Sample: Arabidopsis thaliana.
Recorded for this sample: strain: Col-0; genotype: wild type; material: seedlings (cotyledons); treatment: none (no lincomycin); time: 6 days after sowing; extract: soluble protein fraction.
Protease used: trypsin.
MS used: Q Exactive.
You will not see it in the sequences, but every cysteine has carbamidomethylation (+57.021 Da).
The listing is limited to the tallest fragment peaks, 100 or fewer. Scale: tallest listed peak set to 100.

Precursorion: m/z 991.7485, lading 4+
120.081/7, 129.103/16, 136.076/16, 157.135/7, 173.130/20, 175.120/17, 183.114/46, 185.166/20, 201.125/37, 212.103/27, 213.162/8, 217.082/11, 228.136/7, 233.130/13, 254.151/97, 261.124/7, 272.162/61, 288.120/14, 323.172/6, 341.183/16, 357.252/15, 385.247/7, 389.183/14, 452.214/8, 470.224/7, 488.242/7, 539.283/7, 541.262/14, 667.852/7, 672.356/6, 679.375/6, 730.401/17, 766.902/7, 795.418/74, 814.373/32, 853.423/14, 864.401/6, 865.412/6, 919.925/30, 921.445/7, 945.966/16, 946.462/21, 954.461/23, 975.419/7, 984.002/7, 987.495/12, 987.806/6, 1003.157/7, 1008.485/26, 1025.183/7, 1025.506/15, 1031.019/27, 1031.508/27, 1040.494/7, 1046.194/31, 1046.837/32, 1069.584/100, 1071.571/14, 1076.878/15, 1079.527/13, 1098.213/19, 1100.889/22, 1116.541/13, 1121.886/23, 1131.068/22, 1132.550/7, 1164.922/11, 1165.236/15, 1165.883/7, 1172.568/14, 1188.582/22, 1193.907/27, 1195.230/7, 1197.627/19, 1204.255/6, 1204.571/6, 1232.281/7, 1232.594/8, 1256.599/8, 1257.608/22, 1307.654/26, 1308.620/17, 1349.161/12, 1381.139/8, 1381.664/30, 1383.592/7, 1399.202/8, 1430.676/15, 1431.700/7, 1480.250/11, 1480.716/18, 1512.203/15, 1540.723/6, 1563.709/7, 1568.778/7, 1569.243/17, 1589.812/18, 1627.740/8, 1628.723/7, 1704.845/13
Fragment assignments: {"120.081": "immonium F", "136.076": "immonium Y", "173.130": "a2", "175.120": "y1", "183.114": "b2-H2O", "185.166": "internal VI-CO", "201.125": "b2", "213.162": "internal VI", "217.082": "internal SE", "228.136": "internal AGV", "254.151": "b3-H2O", "272.162": "b3", "288.120": "internal SEA", "357.252": "a4", "385.247": "b4", "667.852": "y11++", "672.356": "b7", "730.401": "y6", "766.902": "y13++", "795.418": "y14++", "945.966": "y17++", "946.462": "y17++ iso1", "987.495": "precursor-NH3++++", "1008.485": "y27+++", "1031.019": "y19++", "1046.194": "y28+++", "1069.584": "y9", "1098.213": "y30+++", "1121.886": "y31+++", "1131.068": "y21++", "1164.922": "y32+++", "1188.582": "y22++", "1193.907": "y33+++", "1197.627": "y10", "1307.654": "y24++", "1349.161": "y25-CH4SO++", "1381.139": "y25++", "1430.676": "y26++", "1512.203": "y27++", "1568.778": "y28++", "1589.812": "y14", "1704.845": "y15"}
Leading candidate: ISALSEAGVIYVM[+15.9949]THDSIGLGEDGPTHQPIEHIASFR - 0.99
Mods: oxidation on M13; Molecular formula: C174H271N47O57S; Precursor error: +4.4 ppm; Bond coverage: 23 of 36; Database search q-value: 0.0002; Precursor neutral mass: 3962.965 Da; Residues whose order the peaks leave open: I1-S2, G8-V9, T14-H15, S17-I18, G19-L20, G21-E22, P25-T26, P29-E31, H32-F36